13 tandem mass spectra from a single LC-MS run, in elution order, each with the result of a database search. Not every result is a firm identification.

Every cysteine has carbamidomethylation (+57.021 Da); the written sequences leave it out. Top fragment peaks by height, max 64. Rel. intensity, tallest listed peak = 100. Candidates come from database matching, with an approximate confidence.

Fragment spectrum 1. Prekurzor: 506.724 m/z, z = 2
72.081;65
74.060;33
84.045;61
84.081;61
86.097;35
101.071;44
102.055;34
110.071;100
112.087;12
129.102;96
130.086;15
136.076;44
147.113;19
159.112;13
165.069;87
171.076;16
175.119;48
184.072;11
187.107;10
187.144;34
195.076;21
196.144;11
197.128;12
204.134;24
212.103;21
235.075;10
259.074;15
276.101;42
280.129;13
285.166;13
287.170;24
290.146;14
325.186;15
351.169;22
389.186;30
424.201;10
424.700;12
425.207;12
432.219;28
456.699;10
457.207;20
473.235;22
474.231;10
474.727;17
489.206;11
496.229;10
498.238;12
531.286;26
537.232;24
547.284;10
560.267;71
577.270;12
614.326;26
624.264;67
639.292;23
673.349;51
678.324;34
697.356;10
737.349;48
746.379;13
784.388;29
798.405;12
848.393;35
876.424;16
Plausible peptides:
1. M[Oxidation]QLSGEM[Oxidation]GK, 99%
What each peak is:
72.081;65 <?>
74.060;33 <?>
84.045;61 <immonium E-H2O>
84.081;61 <immonium K-NH3>
86.097;35 <immonium L/I>
101.071;44 <immonium Q>
102.055;34 <immonium E>
110.071;100 <?>
112.087;12 <?>
129.102;96 <y1-H2O>
130.086;15 <y1-NH3>
136.076;44 <?>
147.113;19 <y1>
159.112;13 <?>
165.069;87 <?>
171.076;16 <?>
175.119;48 <?>
184.072;11 <?>
187.107;10 <y2-NH3>
187.144;34 <?>
195.076;21 <?>
196.144;11 <?>
197.128;12 <?>
204.134;24 <y2>
212.103;21 <b2-CH4SO>
235.075;10 <?>
259.074;15 <b2-NH3>
276.101;42 <b2>
280.129;13 <?>
285.166;13 <?>
287.170;24 <y3-CH4SO>
290.146;14 <?>
325.186;15 <b3-CH4SO>
351.169;22 <y3>
389.186;30 <b3>
424.201;10 <y8-H2O++>
424.700;12 <?>
425.207;12 <?>
432.219;28 <?>
456.699;10 <?>
457.207;20 <?>
473.235;22 <y5-CH4SO>
474.231;10 <?>
474.727;17 <precursor-CH4SO++>
489.206;11 <?>
496.229;10 <?>
498.238;12 <?>
531.286;26 <?>
537.232;24 <y5>
547.284;10 <?>
560.267;71 <y6-CH4SO>
577.270;12 <?>
614.326;26 <?>
624.264;67 <y6>
639.292;23 <?>
673.349;51 <y7-CH4SO>
678.324;34 <?>
697.356;10 <?>
737.349;48 <y7>
746.379;13 <?>
784.388;29 <?>
798.405;12 <?>
848.393;35 <?>
876.424;16 <?>

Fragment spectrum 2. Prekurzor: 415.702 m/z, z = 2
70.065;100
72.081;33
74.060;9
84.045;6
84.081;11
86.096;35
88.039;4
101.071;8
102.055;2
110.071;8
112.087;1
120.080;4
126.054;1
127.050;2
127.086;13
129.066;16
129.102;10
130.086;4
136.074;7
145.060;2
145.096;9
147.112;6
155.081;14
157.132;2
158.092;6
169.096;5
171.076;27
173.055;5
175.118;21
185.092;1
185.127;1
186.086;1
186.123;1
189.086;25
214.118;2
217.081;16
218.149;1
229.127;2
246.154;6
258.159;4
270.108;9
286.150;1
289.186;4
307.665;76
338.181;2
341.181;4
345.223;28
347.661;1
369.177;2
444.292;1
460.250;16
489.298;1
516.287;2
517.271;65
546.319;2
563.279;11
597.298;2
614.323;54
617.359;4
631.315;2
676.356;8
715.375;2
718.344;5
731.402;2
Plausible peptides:
1. TDPGDVAR, 99%
What each peak is:
70.065;100 <immonium P>
72.081;33 <immonium V>
74.060;9 <a1>
84.045;6 <?>
84.081;11 <?>
86.096;35 <?>
88.039;4 <immonium D>
101.071;8 <?>
102.055;2 <?>
110.071;8 <?>
112.087;1 <immonium R-NH3>
120.080;4 <?>
126.054;1 <?>
127.050;2 <?>
127.086;13 <int(PG-CO)>
129.066;16 <?>
129.102;10 <?>
130.086;4 <?>
136.074;7 <?>
145.060;2 <int(GD-CO)>
145.096;9 <?>
147.112;6 <?>
155.081;14 <int(PG)>
157.132;2 <?>
158.092;6 <y1-NH3>
169.096;5 <?>
171.076;27 <?>
173.055;5 <int(GD)>
175.118;21 <y1>
185.092;1 <?>
185.127;1 <?>
186.086;1 <?>
186.123;1 <?>
189.086;25 <a2>
214.118;2 <?>
217.081;16 <b2>
218.149;1 <?>
229.127;2 <y2-NH3>
246.154;6 <y2>
258.159;4 <?>
270.108;9 <int(DPG)>
286.150;1 <?>
289.186;4 <?>
307.665;76 <y6++>
338.181;2 <?>
341.181;4 <?>
345.223;28 <y3>
347.661;1 <?>
369.177;2 <int(PGDV)>
444.292;1 <?>
460.250;16 <y4>
489.298;1 <?>
516.287;2 <?>
517.271;65 <y5>
546.319;2 <?>
563.279;11 <?>
597.298;2 <y6-NH3>
614.323;54 <y6>
617.359;4 <?>
631.315;2 <?>
676.356;8 <?>
715.375;2 <?>
718.344;5 <?>
731.402;2 <?>

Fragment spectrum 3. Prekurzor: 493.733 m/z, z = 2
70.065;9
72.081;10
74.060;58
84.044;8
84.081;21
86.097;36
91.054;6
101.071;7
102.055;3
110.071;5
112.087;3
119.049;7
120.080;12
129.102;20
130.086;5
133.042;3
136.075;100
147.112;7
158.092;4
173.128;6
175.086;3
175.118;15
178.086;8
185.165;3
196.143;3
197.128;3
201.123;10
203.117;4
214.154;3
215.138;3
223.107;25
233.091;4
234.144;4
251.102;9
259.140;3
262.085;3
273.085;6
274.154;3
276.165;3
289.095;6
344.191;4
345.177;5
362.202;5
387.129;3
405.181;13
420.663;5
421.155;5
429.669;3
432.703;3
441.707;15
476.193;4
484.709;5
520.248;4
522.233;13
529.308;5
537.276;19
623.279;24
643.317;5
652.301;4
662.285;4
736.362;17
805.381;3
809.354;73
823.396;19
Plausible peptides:
1. YSLTCQSK, 99%
What each peak is:
70.065;9 <?>
72.081;10 <?>
74.060;58 <immonium T>
84.044;8 <immonium Q-NH3>
84.081;21 <immonium K-NH3>
86.097;36 <immonium L/I>
91.054;6 <?>
101.071;7 <immonium Q>
102.055;3 <?>
110.071;5 <?>
112.087;3 <?>
119.049;7 <?>
120.080;12 <?>
129.102;20 <y1-H2O>
130.086;5 <y1-NH3>
133.042;3 <immonium C(cam)>
136.075;100 <immonium Y>
147.112;7 <y1>
158.092;4 <?>
173.128;6 <?>
175.086;3 <?>
175.118;15 <?>
178.086;8 <?>
185.165;3 <?>
196.143;3 <?>
197.128;3 <?>
201.123;10 <?>
203.117;4 <?>
214.154;3 <?>
215.138;3 <?>
223.107;25 <a2>
233.091;4 <b2-H2O>
234.144;4 <y2>
251.102;9 <b2>
259.140;3 <?>
262.085;3 <?>
273.085;6 <?>
274.154;3 <?>
276.165;3 <?>
289.095;6 <?>
344.191;4 <y3-H2O>
345.177;5 <y3-NH3>
362.202;5 <y3>
387.129;3 <?>
405.181;13 <?>
420.663;5 <?>
421.155;5 <?>
429.669;3 <?>
432.703;3 <?>
441.707;15 <?>
476.193;4 <?>
484.709;5 <?>
520.248;4 <?>
522.233;13 <y4>
529.308;5 <?>
537.276;19 <?>
623.279;24 <y5>
643.317;5 <?>
652.301;4 <?>
662.285;4 <?>
736.362;17 <y6>
805.381;3 <y7-H2O>
809.354;73 <?>
823.396;19 <y7>

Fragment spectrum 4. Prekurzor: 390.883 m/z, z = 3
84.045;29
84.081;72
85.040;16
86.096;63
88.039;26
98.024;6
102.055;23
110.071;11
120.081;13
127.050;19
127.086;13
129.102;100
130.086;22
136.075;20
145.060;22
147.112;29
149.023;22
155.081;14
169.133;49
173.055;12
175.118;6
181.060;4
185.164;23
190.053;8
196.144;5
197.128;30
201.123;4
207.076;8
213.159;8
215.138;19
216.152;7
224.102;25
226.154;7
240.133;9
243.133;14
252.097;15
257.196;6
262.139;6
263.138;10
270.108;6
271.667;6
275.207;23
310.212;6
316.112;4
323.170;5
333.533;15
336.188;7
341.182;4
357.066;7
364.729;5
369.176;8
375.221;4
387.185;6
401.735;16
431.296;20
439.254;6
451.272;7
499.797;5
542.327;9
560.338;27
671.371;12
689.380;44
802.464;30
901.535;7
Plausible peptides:
1. DGPVLEEGVKK, 99%
What each peak is:
84.045;29 <immonium E-H2O>
84.081;72 <immonium K-NH3>
85.040;16 <?>
86.096;63 <immonium L/I>
88.039;26 <a1>
98.024;6 <?>
102.055;23 <immonium E>
110.071;11 <?>
120.081;13 <?>
127.050;19 <?>
127.086;13 <?>
129.102;100 <y1-H2O>
130.086;22 <y1-NH3>
136.075;20 <?>
145.060;22 <a2>
147.112;29 <y1>
149.023;22 <?>
155.081;14 <?>
169.133;49 <?>
173.055;12 <b2>
175.118;6 <?>
181.060;4 <?>
185.164;23 <?>
190.053;8 <?>
196.144;5 <?>
197.128;30 <?>
201.123;4 <?>
207.076;8 <?>
213.159;8 <?>
215.138;19 <?>
216.152;7 <y4++>
224.102;25 <?>
226.154;7 <?>
240.133;9 <?>
243.133;14 <?>
252.097;15 <b3-H2O>
257.196;6 <y2-H2O>
262.139;6 <?>
263.138;10 <?>
270.108;6 <b3>
271.667;6 <y5-H2O++>
275.207;23 <y2>
310.212;6 <int(PVL)>
316.112;4 <int(EEG)>
323.170;5 <?>
333.533;15 <y9+++>
336.188;7 <y6-H2O++>
341.182;4 <a4>
357.066;7 <?>
364.729;5 <?>
369.176;8 <b4>
375.221;4 <?>
387.185;6 <?>
401.735;16 <y7++>
431.296;20 <y4>
439.254;6 <int(PVLE)>
451.272;7 <y8++>
499.797;5 <y9++>
542.327;9 <y5-H2O>
560.338;27 <y5>
671.371;12 <y6-H2O>
689.380;44 <y6>
802.464;30 <y7>
901.535;7 <y8>

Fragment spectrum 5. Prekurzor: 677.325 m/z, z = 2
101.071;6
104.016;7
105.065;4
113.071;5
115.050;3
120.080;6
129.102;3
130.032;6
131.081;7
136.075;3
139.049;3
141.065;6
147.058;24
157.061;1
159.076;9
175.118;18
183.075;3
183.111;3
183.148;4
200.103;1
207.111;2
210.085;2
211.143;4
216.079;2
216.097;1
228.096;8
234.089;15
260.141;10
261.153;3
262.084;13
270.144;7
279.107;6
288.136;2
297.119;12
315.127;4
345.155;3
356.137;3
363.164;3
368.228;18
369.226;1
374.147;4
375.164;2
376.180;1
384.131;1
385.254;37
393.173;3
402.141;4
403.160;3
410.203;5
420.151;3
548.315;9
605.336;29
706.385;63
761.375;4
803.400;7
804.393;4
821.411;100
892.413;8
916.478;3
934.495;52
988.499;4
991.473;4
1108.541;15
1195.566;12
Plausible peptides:
1. FSQVMSNALDNK, 90%
What each peak is:
101.071;6 <immonium Q>
104.016;7 <?>
105.065;4 <?>
113.071;5 <?>
115.050;3 <?>
120.080;6 <immonium F>
129.102;3 <y1-H2O>
130.032;6 <?>
131.081;7 <?>
136.075;3 <?>
139.049;3 <?>
141.065;6 <?>
147.058;24 <?>
157.061;1 <?>
159.076;9 <?>
175.118;18 <?>
183.075;3 <?>
183.111;3 <?>
183.148;4 <?>
200.103;1 <?>
207.111;2 <a2>
210.085;2 <?>
211.143;4 <?>
216.079;2 <?>
216.097;1 <?>
228.096;8 <?>
234.089;15 <?>
260.141;10 <?>
261.153;3 <y2>
262.084;13 <?>
270.144;7 <?>
279.107;6 <?>
288.136;2 <?>
297.119;12 <?>
315.127;4 <?>
345.155;3 <b3-H2O>
356.137;3 <?>
363.164;3 <b3>
368.228;18 <?>
369.226;1 <?>
374.147;4 <?>
375.164;2 <?>
376.180;1 <y3>
384.131;1 <?>
385.254;37 <?>
393.173;3 <?>
402.141;4 <?>
403.160;3 <?>
410.203;5 <?>
420.151;3 <?>
548.315;9 <?>
605.336;29 <?>
706.385;63 <?>
761.375;4 <y7>
803.400;7 <?>
804.393;4 <?>
821.411;100 <?>
892.413;8 <y8>
916.478;3 <?>
934.495;52 <?>
988.499;4 <?>
991.473;4 <y9>
1108.541;15 <?>
1195.566;12 <?>

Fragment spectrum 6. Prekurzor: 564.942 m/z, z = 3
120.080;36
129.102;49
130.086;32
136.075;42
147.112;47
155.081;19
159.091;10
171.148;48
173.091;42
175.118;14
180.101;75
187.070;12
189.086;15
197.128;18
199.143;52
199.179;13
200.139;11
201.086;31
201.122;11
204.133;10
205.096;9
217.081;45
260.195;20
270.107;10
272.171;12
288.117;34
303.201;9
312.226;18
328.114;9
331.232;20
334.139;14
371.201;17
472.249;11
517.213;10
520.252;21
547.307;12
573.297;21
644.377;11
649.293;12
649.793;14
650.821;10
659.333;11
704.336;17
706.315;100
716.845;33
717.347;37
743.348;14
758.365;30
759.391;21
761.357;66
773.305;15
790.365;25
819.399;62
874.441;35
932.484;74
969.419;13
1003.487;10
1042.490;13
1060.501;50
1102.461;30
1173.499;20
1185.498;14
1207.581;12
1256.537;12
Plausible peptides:
1. LM[Oxidation]DENREEITDALK, 90%
What each peak is:
120.080;36 <?>
129.102;49 <y1-H2O>
130.086;32 <y1-NH3>
136.075;42 <?>
147.112;47 <y1>
155.081;19 <?>
159.091;10 <?>
171.148;48 <?>
173.091;42 <?>
175.118;14 <?>
180.101;75 <?>
187.070;12 <?>
189.086;15 <?>
197.128;18 <b2-CH4SO>
199.143;52 <?>
199.179;13 <?>
200.139;11 <?>
201.086;31 <?>
201.122;11 <?>
204.133;10 <?>
205.096;9 <?>
217.081;45 <?>
260.195;20 <y2>
270.107;10 <?>
272.171;12 <?>
288.117;34 <?>
303.201;9 <?>
312.226;18 <?>
328.114;9 <?>
331.232;20 <y3>
334.139;14 <?>
371.201;17 <?>
472.249;11 <?>
517.213;10 <b8++>
520.252;21 <?>
547.307;12 <y5>
573.297;21 <?>
644.377;11 <?>
649.293;12 <?>
649.793;14 <?>
650.821;10 <y11-NH3++>
659.333;11 <y11++>
704.336;17 <?>
706.315;100 <?>
716.845;33 <y12++>
717.347;37 <y12++ isotope>
743.348;14 <?>
758.365;30 <y13-CH4SO++>
759.391;21 <?>
761.357;66 <?>
773.305;15 <?>
790.365;25 <y13++>
819.399;62 <?>
874.441;35 <?>
932.484;74 <?>
969.419;13 <b8-CH4SO>
1003.487;10 <?>
1042.490;13 <?>
1060.501;50 <?>
1102.461;30 <?>
1173.499;20 <?>
1185.498;14 <?>
1207.581;12 <?>
1256.537;12 <?>

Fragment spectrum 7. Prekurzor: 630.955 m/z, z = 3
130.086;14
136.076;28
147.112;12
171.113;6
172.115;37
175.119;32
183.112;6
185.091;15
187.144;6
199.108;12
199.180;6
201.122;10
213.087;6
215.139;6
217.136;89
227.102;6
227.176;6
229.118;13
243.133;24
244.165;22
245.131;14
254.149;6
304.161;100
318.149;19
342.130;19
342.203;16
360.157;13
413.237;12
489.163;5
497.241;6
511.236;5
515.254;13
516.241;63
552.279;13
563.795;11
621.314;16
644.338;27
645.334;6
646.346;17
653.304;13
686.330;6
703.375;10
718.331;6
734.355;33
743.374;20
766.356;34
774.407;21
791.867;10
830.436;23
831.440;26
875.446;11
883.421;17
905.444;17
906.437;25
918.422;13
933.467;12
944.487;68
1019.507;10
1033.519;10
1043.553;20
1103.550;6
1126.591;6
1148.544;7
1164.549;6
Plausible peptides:
1. MLDPEDM[Oxidation]VNSVKPDER, 99%
What each peak is:
130.086;14 <?>
136.076;28 <?>
147.112;12 <?>
171.113;6 <?>
172.115;37 <?>
175.119;32 <y1>
183.112;6 <?>
185.091;15 <int(DP-CO)>
187.144;6 <?>
199.108;12 <int(PE-CO)>
199.180;6 <?>
201.122;10 <int(LD-CO)>
213.087;6 <int(DP)>
215.139;6 <?>
217.136;89 <a2>
227.102;6 <int(PE)>
227.176;6 <?>
229.118;13 <int(LD)>
243.133;24 <?>
244.165;22 <?>
245.131;14 <b2>
254.149;6 <?>
304.161;100 <y2>
318.149;19 <?>
342.130;19 <int(DPE)>
342.203;16 <?>
360.157;13 <b3>
413.237;12 <?>
489.163;5 <int(PEDM[Oxidation])>
497.241;6 <?>
511.236;5 <y13+++>
515.254;13 <?>
516.241;63 <y4>
552.279;13 <?>
563.795;11 <?>
621.314;16 <y11-CH4SO++>
644.338;27 <y5>
645.334;6 <?>
646.346;17 <?>
653.304;13 <y11++>
686.330;6 <?>
703.375;10 <?>
718.331;6 <?>
734.355;33 <y13-CH4SO++>
743.374;20 <?>
766.356;34 <y13++>
774.407;21 <?>
791.867;10 <?>
830.436;23 <y7>
831.440;26 <?>
875.446;11 <?>
883.421;17 <?>
905.444;17 <?>
906.437;25 <?>
918.422;13 <?>
933.467;12 <?>
944.487;68 <y8>
1019.507;10 <?>
1033.519;10 <?>
1043.553;20 <y9>
1103.550;6 <?>
1126.591;6 <y10-CH4SO>
1148.544;7 <?>
1164.549;6 <?>

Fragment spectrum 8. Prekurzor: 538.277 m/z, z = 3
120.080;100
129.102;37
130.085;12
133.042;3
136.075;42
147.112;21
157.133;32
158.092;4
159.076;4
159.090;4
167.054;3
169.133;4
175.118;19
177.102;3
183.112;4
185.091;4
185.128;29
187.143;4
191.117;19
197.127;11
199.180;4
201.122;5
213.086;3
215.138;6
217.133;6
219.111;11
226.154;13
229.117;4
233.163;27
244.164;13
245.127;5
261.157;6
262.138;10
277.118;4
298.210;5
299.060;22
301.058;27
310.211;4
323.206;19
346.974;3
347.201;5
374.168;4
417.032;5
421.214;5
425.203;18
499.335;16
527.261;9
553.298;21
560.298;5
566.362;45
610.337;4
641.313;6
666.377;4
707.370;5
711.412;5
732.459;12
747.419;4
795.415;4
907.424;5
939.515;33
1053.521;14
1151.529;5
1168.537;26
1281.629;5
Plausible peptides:
1. IAFLDNGSEIKYDK, 99%
What each peak is:
120.080;100 <immonium F>
129.102;37 <y1-H2O>
130.085;12 <y1-NH3>
133.042;3 <?>
136.075;42 <immonium Y>
147.112;21 <y1>
157.133;32 <a2>
158.092;4 <?>
159.076;4 <?>
159.090;4 <?>
167.054;3 <?>
169.133;4 <?>
175.118;19 <?>
177.102;3 <?>
183.112;4 <?>
185.091;4 <?>
185.128;29 <b2>
187.143;4 <?>
191.117;19 <int(AF-CO)>
197.127;11 <?>
199.180;4 <?>
201.122;5 <int(LD-CO)>
213.086;3 <?>
215.138;6 <?>
217.133;6 <?>
219.111;11 <int(AF)>
226.154;13 <?>
229.117;4 <int(LD)>
233.163;27 <int(FL-CO)>
244.164;13 <?>
245.127;5 <?>
261.157;6 <int(FL)>
262.138;10 <y2>
277.118;4 <?>
298.210;5 <?>
299.060;22 <?>
301.058;27 <?>
310.211;4 <?>
323.206;19 <?>
346.974;3 <?>
347.201;5 <?>
374.168;4 <?>
417.032;5 <?>
421.214;5 <?>
425.203;18 <y3>
499.335;16 <?>
527.261;9 <y9++>
553.298;21 <y4>
560.298;5 <b5>
566.362;45 <?>
610.337;4 <?>
641.313;6 <y11++>
666.377;4 <y5>
707.370;5 <?>
711.412;5 <?>
732.459;12 <?>
747.419;4 <?>
795.415;4 <y6>
907.424;5 <?>
939.515;33 <?>
1053.521;14 <y9>
1151.529;5 <y10-NH3>
1168.537;26 <y10>
1281.629;5 <y11>

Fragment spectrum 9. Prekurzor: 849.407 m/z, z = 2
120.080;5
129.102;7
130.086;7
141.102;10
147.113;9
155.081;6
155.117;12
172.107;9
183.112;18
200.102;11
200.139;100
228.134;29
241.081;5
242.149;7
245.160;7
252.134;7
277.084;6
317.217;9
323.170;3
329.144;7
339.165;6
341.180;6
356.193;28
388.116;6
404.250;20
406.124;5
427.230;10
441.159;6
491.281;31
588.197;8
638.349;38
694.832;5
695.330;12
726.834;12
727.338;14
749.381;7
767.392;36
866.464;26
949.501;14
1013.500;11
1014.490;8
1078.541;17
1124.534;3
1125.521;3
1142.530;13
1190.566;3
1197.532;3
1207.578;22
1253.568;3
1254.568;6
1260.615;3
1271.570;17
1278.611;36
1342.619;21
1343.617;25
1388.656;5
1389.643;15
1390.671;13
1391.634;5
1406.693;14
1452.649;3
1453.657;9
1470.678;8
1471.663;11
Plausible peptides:
1. NIQAEEM[Oxidation]VEFSSGLK, 99%
What each peak is:
120.080;5 <immonium F>
129.102;7 <y1-H2O>
130.086;7 <y1-NH3>
141.102;10 <?>
147.113;9 <y1>
155.081;6 <?>
155.117;12 <?>
172.107;9 <int(QA-CO)>
183.112;18 <?>
200.102;11 <int(QA)>
200.139;100 <a2>
228.134;29 <b2>
241.081;5 <?>
242.149;7 <int(IQ)>
245.160;7 <?>
252.134;7 <?>
277.084;6 <int(EM[Oxidation])>
317.217;9 <y3>
323.170;3 <?>
329.144;7 <int(QAE)>
339.165;6 <b3-NH3>
341.180;6 <?>
356.193;28 <b3>
388.116;6 <int(EEM[Oxidation]-H2O)>
404.250;20 <y4>
406.124;5 <int(EEM[Oxidation])>
427.230;10 <b4>
441.159;6 <?>
491.281;31 <y5>
588.197;8 <?>
638.349;38 <y6>
694.832;5 <?>
695.330;12 <?>
726.834;12 <y13-H2O++>
727.338;14 <y13-H2O++ isotope>
749.381;7 <y7-H2O>
767.392;36 <y7>
866.464;26 <y8>
949.501;14 <y9-CH4SO>
1013.500;11 <y9>
1014.490;8 <?>
1078.541;17 <y10-CH4SO>
1124.534;3 <y10-H2O>
1125.521;3 <y10-NH3>
1142.530;13 <y10>
1190.566;3 <?>
1197.532;3 <?>
1207.578;22 <y11-CH4SO>
1253.568;3 <y11-H2O>
1254.568;6 <?>
1260.615;3 <?>
1271.570;17 <y11>
1278.611;36 <y12-CH4SO>
1342.619;21 <y12>
1343.617;25 <y12 isotope>
1388.656;5 <?>
1389.643;15 <?>
1390.671;13 <?>
1391.634;5 <?>
1406.693;14 <?>
1452.649;3 <?>
1453.657;9 <y13-NH3>
1470.678;8 <y13>
1471.663;11 <?>

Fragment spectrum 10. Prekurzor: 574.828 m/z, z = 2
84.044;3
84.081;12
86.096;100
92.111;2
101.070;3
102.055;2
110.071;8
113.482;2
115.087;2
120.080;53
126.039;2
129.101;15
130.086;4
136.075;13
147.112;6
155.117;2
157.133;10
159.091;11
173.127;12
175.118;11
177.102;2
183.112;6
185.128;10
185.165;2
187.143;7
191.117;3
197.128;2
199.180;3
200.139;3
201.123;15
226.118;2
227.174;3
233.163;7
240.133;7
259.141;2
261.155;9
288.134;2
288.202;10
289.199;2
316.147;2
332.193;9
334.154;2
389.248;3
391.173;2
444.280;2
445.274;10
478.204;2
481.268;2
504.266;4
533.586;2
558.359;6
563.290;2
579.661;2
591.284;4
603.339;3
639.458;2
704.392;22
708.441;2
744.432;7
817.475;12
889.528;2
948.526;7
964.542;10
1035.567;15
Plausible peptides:
1. ISGFWLLANK, 99%
What each peak is:
84.044;3 <?>
84.081;12 <immonium K-NH3>
86.096;100 <immonium L/I>
92.111;2 <?>
101.070;3 <?>
102.055;2 <?>
110.071;8 <?>
113.482;2 <?>
115.087;2 <?>
120.080;53 <immonium F>
126.039;2 <?>
129.101;15 <y1-H2O>
130.086;4 <y1-NH3>
136.075;13 <?>
147.112;6 <y1>
155.117;2 <?>
157.133;10 <int(LA-CO)>
159.091;11 <immonium W>
173.127;12 <a2>
175.118;11 <?>
177.102;2 <?>
183.112;6 <b2-H2O>
185.128;10 <int(LA)>
185.165;2 <?>
187.143;7 <?>
191.117;3 <?>
197.128;2 <?>
199.180;3 <int(LL-CO)>
200.139;3 <?>
201.123;15 <b2>
226.118;2 <?>
227.174;3 <int(LL)>
233.163;7 <?>
240.133;7 <b3-H2O>
259.141;2 <?>
261.155;9 <y2>
288.134;2 <?>
288.202;10 <?>
289.199;2 <?>
316.147;2 <?>
332.193;9 <y3>
334.154;2 <int(FW)>
389.248;3 <?>
391.173;2 <int(GFW)>
444.280;2 <?>
445.274;10 <y4>
478.204;2 <int(SGFW)>
481.268;2 <?>
504.266;4 <?>
533.586;2 <?>
558.359;6 <y5>
563.290;2 <?>
579.661;2 <?>
591.284;4 <b5>
603.339;3 <?>
639.458;2 <?>
704.392;22 <?>
708.441;2 <?>
744.432;7 <y6>
817.475;12 <?>
889.528;2 <?>
948.526;7 <y8>
964.542;10 <?>
1035.567;15 <y9>

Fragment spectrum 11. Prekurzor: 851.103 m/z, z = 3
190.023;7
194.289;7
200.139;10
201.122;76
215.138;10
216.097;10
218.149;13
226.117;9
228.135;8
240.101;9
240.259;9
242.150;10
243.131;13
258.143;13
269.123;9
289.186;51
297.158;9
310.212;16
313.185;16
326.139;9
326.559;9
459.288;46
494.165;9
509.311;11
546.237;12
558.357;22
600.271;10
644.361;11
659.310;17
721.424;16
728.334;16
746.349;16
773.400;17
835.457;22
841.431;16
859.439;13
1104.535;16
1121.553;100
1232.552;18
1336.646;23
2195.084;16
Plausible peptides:
1. TVGSAMAQLLTAASQGNDNYVGIAAK, 90%
What each peak is:
190.023;7 <?>
194.289;7 <?>
200.139;10 <y2-H2O>
201.122;76 <b2>
215.138;10 <int(LT)>
216.097;10 <int(SQ)>
218.149;13 <y2>
226.117;9 <?>
228.135;8 <?>
240.101;9 <?>
240.259;9 <?>
242.150;10 <int(QL)>
243.131;13 <?>
258.143;13 <b3>
269.123;9 <?>
289.186;51 <y3>
297.158;9 <?>
310.212;16 <?>
313.185;16 <int(AQL)>
326.139;9 <?>
326.559;9 <?>
459.288;46 <y5>
494.165;9 <?>
509.311;11 <?>
546.237;12 <?>
558.357;22 <y6>
600.271;10 <b7-H2O>
644.361;11 <?>
659.310;17 <?>
721.424;16 <y7>
728.334;16 <b8-H2O>
746.349;16 <b8>
773.400;17 <?>
835.457;22 <y8>
841.431;16 <b9-H2O>
859.439;13 <b9>
1104.535;16 <y11-NH3>
1121.553;100 <y11>
1232.552;18 <?>
1336.646;23 <y13>
2195.084;16 <?>

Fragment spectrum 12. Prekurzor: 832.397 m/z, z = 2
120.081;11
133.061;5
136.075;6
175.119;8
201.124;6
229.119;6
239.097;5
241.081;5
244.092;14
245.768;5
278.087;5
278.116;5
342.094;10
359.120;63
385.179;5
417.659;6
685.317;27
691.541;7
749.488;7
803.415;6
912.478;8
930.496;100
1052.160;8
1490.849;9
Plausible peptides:
1. DQDLFDPPDLFDVK, 60%
What each peak is:
120.081;11 <immonium F>
133.061;5 <?>
136.075;6 <?>
175.119;8 <?>
201.124;6 <int(DL-CO)>
229.119;6 <int(DL)>
239.097;5 <?>
241.081;5 <?>
244.092;14 <b2>
245.768;5 <?>
278.087;5 <?>
278.116;5 <?>
342.094;10 <b3-NH3>
359.120;63 <b3>
385.179;5 <?>
417.659;6 <?>
685.317;27 <int(PPDLFD)>
691.541;7 <?>
749.488;7 <?>
803.415;6 <?>
912.478;8 <y8-H2O>
930.496;100 <y8>
1052.160;8 <?>
1490.849;9 <?>

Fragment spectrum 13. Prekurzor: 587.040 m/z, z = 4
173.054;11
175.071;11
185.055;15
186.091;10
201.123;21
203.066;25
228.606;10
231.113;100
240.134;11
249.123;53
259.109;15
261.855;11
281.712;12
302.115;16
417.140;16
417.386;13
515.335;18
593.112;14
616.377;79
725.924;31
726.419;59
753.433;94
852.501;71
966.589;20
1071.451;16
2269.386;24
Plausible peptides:
1. EFSDDDWDLEKLVHTLINR, 90%
What each peak is:
173.054;11 <?>
175.071;11 <int(SD-CO)>
185.055;15 <int(SD-H2O)>
186.091;10 <?>
201.123;21 <?>
203.066;25 <int(SD)>
228.606;10 <?>
231.113;100 <?>
240.134;11 <?>
249.123;53 <a2>
259.109;15 <b2-H2O>
261.855;11 <?>
281.712;12 <?>
302.115;16 <int(DW)>
417.140;16 <int(DDW)>
417.386;13 <?>
515.335;18 <y4>
593.112;14 <?>
616.377;79 <y5>
725.924;31 <y12++>
726.419;59 <?>
753.433;94 <y6>
852.501;71 <y7>
966.589;20 <?>
1071.451;16 <?>
2269.386;24 <?>

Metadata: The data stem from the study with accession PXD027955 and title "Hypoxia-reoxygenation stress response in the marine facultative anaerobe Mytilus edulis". The sample was taken from Mytilus edulis. Sample details: material: digestive gland mitochondria; extract: phosphoprotein enrichment; treatment: normoxic control. The protease used was trypsin. The measurements were made on Q Exactive.